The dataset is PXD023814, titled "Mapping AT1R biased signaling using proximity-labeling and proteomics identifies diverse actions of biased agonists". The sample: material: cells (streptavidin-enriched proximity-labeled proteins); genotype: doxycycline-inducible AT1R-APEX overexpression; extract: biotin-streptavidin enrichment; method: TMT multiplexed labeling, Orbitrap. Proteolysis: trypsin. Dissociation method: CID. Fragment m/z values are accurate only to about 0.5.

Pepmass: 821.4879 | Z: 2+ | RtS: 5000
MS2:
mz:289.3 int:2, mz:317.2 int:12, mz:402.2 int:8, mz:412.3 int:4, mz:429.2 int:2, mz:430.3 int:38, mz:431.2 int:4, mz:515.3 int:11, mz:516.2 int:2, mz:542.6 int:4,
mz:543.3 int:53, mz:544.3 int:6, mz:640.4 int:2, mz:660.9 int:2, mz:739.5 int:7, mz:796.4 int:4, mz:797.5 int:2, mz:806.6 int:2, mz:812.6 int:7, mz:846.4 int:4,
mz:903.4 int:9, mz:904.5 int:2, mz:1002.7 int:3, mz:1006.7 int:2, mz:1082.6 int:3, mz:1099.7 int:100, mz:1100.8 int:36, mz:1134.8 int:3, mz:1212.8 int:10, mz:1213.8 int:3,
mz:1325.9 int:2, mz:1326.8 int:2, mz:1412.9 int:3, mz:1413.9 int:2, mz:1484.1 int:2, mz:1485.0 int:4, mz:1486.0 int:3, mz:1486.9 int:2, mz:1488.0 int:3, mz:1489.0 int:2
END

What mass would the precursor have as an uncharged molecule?
1640.961 Da, calculated as (m/z − 1.00728) × 2.

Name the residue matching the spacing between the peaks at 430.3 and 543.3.
The gap amounts to 113.0; the matching residue is leucine or isoleucine (L/I) at residue mass 113.1.

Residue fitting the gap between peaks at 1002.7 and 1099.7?
The peaks are 97.0 apart, matching proline (P) with residue mass 97.1.

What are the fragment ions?
a1 (289.3); b1 (317.2); a2 (402.2); b2-H2O (412.3); b2 (430.3); b2 iso1 (431.2); a3 (515.3); b3 (543.3); b3 iso1 (544.3); b4 (640.4); b5 (739.5); b6 (796.4); b6 iso1 (797.5); precursor-H2O++ (812.6); y6 (846.4); y7 (903.4); y7 iso1 (904.5); y8 (1002.7); b8 (1006.7); y9-NH3 (1082.6); y9 (1099.7); y9 iso1 (1100.8); b9 (1134.8); y10 (1212.8); y10 iso1 (1213.8); y11 (1325.9); y11 iso1 (1326.8)

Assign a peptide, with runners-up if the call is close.
[TMT6plex]-SLIPVGPIQWFR
How sure: 99%

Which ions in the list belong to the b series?
b1, b2, b3, b4, b5, b6, b8 and b9.

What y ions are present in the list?
y6, y7, y8, y9, y10 and y11.